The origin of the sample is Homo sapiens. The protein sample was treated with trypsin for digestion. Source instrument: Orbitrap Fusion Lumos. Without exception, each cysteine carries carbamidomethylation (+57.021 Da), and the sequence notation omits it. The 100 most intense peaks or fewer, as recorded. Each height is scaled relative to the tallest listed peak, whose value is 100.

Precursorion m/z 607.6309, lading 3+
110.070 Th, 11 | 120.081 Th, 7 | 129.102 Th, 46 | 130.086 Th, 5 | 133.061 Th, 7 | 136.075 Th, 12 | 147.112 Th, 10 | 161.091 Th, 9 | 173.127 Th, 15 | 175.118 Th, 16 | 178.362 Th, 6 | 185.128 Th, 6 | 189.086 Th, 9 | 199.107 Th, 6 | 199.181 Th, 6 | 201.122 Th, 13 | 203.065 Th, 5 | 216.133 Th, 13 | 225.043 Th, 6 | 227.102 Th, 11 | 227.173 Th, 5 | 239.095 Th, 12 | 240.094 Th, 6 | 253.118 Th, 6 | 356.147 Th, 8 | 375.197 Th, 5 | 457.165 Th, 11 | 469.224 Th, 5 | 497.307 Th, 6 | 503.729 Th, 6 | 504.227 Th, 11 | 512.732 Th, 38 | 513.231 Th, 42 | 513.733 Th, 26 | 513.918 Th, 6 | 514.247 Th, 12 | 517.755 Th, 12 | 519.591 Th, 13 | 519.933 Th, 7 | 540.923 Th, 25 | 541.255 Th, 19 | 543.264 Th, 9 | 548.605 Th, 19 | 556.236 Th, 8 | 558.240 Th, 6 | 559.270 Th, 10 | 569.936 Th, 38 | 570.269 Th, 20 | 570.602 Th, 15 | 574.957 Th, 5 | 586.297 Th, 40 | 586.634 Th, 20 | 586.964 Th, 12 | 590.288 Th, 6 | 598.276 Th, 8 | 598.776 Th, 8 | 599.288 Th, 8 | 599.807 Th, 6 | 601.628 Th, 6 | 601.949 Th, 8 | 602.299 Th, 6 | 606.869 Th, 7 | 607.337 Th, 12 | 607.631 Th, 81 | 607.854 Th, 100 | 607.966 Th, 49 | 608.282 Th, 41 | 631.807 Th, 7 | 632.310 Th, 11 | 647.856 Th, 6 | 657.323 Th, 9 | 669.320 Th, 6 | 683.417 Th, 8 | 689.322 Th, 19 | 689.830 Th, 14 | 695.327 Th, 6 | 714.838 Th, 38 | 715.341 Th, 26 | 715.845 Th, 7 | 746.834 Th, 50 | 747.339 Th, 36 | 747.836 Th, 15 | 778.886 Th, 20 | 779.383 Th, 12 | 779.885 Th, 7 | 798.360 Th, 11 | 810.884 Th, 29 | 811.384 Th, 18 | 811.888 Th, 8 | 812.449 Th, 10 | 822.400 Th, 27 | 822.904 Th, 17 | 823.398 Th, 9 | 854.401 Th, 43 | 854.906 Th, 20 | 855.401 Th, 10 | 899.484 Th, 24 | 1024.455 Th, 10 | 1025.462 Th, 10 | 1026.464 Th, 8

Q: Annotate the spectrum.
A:
ion	m/z
y1 +R	175.12
y3 +AE	375.20
y8 2+	517.76
y10 2+ +ID	631.81
y11 2+ +D	689.32
y12 2+ +D	746.83
y13 2+ +K	810.88
y13 3+	540.92
y14 2+ +S	854.40
y14 3+	569.94
b2 +LS	201.12
b5 +KDD	559.27
y10-CH4SO 2+	599.81
y11-CH4SO 2+	657.32
y13-CH4SO 2+	778.89
y14-CH4SO 2+	822.40
b10-H2O 2+	586.30
b12-H2O 2+	714.84
a2	173.13
prec-H2O 3+	601.63
prec-NH3 3+	601.95
prec 3+	607.63
y13 3+ M+1	541.26
y14 3+ M+1	570.27
y14 3+ M+2	570.60
prec 3+ M+1	607.97
y11 2+ M+1	689.83
b12-H2O 2+ M+1	715.34
b12-H2O 2+ M+2	715.85
y12 2+ M+1	747.34
y12 2+ M+2	747.84
y13-CH4SO 2+ M+1	779.38
y13-CH4SO 2+ M+2	779.89
y13 2+ M+1	811.38
y13 2+ M+2	811.89
y14-CH4SO 2+ M+1	822.90
y14-CH4SO 2+ M+2	823.40
y14 2+ M+1	854.91
y14 2+ M+2	855.40

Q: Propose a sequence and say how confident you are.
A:
1) LSKDDIDRM[Oxidation]VQEAER [99%]